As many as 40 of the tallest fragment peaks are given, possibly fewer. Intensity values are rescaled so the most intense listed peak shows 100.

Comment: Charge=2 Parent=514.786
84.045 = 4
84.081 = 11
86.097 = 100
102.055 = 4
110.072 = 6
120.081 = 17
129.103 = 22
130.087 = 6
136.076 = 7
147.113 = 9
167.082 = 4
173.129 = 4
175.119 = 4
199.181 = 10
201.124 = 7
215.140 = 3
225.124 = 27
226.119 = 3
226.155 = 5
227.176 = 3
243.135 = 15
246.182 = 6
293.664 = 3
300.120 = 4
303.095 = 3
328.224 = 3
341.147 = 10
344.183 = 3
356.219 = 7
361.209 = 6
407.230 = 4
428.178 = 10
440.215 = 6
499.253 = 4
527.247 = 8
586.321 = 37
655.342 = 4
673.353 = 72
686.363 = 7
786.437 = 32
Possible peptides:
- (ac)-SIISPQDVK | 99%
Modified residues: acetylation on the N-terminus; Monoisotopic mass: 1027.5550 Da; Matched intensity: 86%; Backbone bonds with an ion: 6 of 8; Observed mass: 1027.557 Da; Residues the ladder does not order: S1-I2, P5-Q6
Matched peaks:
- immonium Q-NH3, 84.05
- immonium K-NH3, 84.08
- immonium L/I, 86.10
- a1, 102.06
- y1-H2O, 129.10
- y1-NH3, 130.09
- y1, 147.11
- int IS-CO, 173.13
- int II-CO, 199.18
- int IS, 201.12
- a2, 215.14
- b2-H2O, 225.12
- int PQ, 226.12
- int II, 227.18
- b2, 243.14
- y2, 246.18
- y5 2+, 293.66
- a3, 328.22
- int PQD, 341.15
- y3-NH3, 344.18
- b3, 356.22
- y3, 361.21
- int SPQD, 428.18
- int PQDV, 440.22
- y5, 586.32
- y6-H2O, 655.34
- y6, 673.35
- y7, 786.44

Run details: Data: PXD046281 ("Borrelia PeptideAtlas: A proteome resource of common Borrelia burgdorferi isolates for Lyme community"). Material from Borreliella burgdorferi was analysed. Sample conditions: run type: fraction series; strain: B31-5A4; extract: total proteome, high pH reversed-phase fractionation; fraction: fraction 11.